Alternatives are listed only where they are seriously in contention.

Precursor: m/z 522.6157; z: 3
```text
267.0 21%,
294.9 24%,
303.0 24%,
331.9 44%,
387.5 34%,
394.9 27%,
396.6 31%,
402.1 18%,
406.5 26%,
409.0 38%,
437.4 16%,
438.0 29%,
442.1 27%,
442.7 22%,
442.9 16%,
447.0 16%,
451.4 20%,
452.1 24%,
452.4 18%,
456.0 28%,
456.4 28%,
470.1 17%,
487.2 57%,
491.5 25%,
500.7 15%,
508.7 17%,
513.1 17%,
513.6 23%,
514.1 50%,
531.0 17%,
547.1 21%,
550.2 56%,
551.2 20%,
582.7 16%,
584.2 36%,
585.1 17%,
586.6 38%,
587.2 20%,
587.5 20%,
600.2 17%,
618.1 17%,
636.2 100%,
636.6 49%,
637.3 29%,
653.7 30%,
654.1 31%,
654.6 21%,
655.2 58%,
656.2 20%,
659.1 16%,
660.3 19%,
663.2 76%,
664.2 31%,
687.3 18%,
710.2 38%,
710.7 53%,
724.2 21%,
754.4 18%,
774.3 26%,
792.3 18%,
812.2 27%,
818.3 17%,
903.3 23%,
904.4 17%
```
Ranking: {"VM[+15.9949]HLGEEVANLPIK": 0.98}
Modifications: oxidation on M2
Precursor mass error: -1.9 ppm
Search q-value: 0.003
Labelled peaks: 406.5 -> b7++ | 442.1 -> y8++ | 456.0 -> b8++ | 470.1 -> y4 | 491.5 -> b9++ | 584.2 -> y5 | 585.1 -> y5 13C | 654.1 -> b12++ | 655.2 -> y6 | 656.2 -> y6 13C | 660.3 -> y12++ | 710.7 -> b13++ | 754.4 -> y7 | 812.2 -> b7

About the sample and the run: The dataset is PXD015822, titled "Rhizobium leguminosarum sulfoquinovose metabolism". Sampled organism(s): Rhizobium cf. leguminosarum. Sample details: material: whole cell lysate; treatment: sulfoquinovose. Enzyme: trypsin. Note that the data were acquired on LTQ Orbitrap Elite with CID fragmentation. Expect fragment mass errors of up to 0.5 m/z.